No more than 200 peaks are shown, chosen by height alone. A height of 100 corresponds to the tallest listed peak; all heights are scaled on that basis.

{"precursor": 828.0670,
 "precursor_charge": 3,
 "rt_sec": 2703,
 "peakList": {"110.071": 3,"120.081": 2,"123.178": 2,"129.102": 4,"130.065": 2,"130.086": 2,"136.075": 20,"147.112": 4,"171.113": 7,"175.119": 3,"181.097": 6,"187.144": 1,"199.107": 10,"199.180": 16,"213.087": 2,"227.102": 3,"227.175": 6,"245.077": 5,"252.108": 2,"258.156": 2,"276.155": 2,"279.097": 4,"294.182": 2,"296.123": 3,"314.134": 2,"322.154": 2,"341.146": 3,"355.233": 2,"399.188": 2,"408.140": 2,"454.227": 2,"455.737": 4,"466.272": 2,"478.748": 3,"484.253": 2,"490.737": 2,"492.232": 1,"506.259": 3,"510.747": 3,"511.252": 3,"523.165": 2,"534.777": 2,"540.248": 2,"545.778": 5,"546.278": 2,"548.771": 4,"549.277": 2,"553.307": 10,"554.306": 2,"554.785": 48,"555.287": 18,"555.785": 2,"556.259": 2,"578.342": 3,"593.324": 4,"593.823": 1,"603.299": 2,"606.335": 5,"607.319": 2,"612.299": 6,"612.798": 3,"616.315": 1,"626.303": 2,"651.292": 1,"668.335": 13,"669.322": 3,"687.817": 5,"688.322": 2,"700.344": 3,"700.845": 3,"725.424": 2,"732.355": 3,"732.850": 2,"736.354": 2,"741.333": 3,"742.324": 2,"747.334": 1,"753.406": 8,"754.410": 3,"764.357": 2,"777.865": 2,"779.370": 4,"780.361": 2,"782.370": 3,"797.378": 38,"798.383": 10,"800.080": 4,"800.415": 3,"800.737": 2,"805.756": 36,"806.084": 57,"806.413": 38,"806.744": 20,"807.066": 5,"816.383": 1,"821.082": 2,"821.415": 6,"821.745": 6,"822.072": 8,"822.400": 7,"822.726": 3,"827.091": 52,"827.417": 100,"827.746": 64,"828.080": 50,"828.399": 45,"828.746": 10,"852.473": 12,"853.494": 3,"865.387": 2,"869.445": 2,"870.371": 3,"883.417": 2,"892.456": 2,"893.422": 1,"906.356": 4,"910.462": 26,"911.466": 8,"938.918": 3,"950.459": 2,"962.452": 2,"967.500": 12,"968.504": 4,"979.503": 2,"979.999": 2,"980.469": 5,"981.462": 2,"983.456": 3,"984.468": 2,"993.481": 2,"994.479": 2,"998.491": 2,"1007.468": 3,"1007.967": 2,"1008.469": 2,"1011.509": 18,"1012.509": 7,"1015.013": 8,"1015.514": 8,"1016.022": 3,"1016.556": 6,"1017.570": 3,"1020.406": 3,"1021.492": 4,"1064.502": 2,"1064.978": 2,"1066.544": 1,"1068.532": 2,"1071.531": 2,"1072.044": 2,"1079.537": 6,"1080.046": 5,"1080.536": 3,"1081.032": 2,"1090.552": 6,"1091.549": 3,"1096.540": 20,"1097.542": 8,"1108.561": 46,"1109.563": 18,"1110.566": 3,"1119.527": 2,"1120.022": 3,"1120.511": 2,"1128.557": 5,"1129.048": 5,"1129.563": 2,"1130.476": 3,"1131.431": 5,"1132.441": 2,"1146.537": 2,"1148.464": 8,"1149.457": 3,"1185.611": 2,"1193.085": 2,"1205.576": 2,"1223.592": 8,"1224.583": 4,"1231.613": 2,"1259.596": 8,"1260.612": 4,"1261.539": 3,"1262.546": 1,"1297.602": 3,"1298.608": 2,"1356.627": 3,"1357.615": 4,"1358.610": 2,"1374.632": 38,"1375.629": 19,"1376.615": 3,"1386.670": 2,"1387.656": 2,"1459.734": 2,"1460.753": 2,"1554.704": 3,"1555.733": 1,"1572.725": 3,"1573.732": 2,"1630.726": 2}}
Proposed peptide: LIQNHFVDEYDPTIEDSYRK
Probability: 99%
Mods: none
Elemental formula: C111H164N28O37
Theoretical neutral mass: 2481.1812 Da
Error: -0.8 ppm
Matched intensity: 44%
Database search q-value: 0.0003
Precursor neutral mass: 2481.179 Da
Residues whose order the peaks leave open: Y18-R19
Peak assignments: 110.07 Imm-H; 120.08 Imm-F; 129.10 y1-18; 130.09 y1-17; 136.08 Imm-Y; 147.11 y1; 171.11 internal PT-28; 181.10 internal PT-18; 199.11 internal PT; 199.18 a2; 213.09 internal DP; 227.18 b2; 245.08 internal DE; 252.11 internal NH; 279.10 internal YD; 296.12 internal DPT-18; 314.13 internal DPT; 355.23 b3; 399.19 y6^2; 408.14 internal DEY; 455.74 y7^2; 466.27 y3; 484.25 b8^2; 506.26 y8^2; 523.17 internal DEYD; 545.78 y9-18^2; 546.28 y9-18^2+i; 548.77 b9^2; 549.28 b9^2+i; 553.31 y4; 554.31 y4+i; 554.79 y9^2; 555.29 y9^2+i; 555.79 y9^2+2i; 556.26 internal PTIED; 578.34 a5; 603.30 y10-18^2; 606.34 b5; 612.30 y10^2; 612.80 y10^2+i; 668.34 y5; 687.82 b11^2; 688.32 b11^2+i; 753.41 b6; 754.41 b6+i; 777.87 b13-18^2; 779.37 y6-18; 797.38 y6; 798.38 y6+i; 852.47 b7; 892.46 y7-18; 910.46 y7; 911.47 y7+i; 967.50 b8; 968.50 b8+i; 1007.47 y16^2; 1007.97 y16^2+i; 1008.47 y16^2+2i; 1011.51 y8; 1012.51 y8+i; 1090.55 y9-18; 1091.55 y9-18+i; 1096.54 b9; 1097.54 b9+i; 1108.56 y9; 1109.56 y9+i; 1110.57 y9+2i; 1205.58 y10-18; 1223.59 y10; 1231.61 a10; 1259.60 b10; 1356.63 b11-18; 1357.62 b11-17; 1358.61 b11-17+i; 1374.63 b11; 1375.63 b11+i; 1554.70 b13-18; 1572.73 b13; 1573.73 b13+i; 1630.73 y13

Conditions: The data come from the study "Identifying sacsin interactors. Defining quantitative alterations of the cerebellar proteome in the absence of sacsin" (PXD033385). Organisms in this study: Homo sapiens and Mus musculus. The sample: strain: C57BL/6; material: cerebellum; genotype: Sacs knockout; extract: whole tissue lysate (8 M urea); method: Orbitrap Exploris 480. Digestion enzyme: trypsin. Fragmentation = HCD.